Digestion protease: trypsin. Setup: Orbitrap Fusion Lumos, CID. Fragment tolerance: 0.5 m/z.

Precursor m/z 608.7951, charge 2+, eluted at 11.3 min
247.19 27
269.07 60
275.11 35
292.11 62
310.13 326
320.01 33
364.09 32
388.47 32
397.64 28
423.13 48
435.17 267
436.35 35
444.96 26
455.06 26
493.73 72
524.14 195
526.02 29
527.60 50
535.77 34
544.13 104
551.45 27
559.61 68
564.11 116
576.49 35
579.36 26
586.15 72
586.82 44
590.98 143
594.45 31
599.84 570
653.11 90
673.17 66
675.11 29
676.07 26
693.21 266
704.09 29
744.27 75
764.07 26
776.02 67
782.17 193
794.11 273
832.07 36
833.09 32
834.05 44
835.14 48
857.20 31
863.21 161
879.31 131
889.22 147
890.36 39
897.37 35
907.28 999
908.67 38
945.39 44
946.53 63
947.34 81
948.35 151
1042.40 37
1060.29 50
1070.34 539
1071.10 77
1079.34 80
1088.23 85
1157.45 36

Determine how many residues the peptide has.
Peptide length = 9 residues.

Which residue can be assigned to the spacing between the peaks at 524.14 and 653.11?
Delta = 128.97; match: glutamate (E) (residue mass 129.04).

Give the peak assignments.
310.13: y2 +YK, 423.13: y3 +I, 524.14: y4 +T, 653.11: y5 +E, 782.17: y6 +E, 897.37: y7 +D, 1060.29: y8 +Y, 320.01: b2 +RY, 435.17: b3 +D, 564.11: b4 +E, 693.21: b5 +E, 794.11: b6 +T, 907.28: b7 +I, 1070.34: b8 +Y, 675.11: b5-H2O, 889.22: b7-H2O, 879.31: y7-H2O or a7, 599.84: precursor-H2O++, 436.35: b3 iso1

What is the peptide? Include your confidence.
RYDEETIYK
Match confidence: secure

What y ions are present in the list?
y2, y3, y4, y5, y6, y7 and y8.

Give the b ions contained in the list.
b2, b3, b4, b5, b6, b7 and b8.

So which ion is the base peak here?
m/z 907.28 is due to b7, that is, the first 7 residues (RYDEETI), charge 1+.

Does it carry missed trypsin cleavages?
1 found, after R1.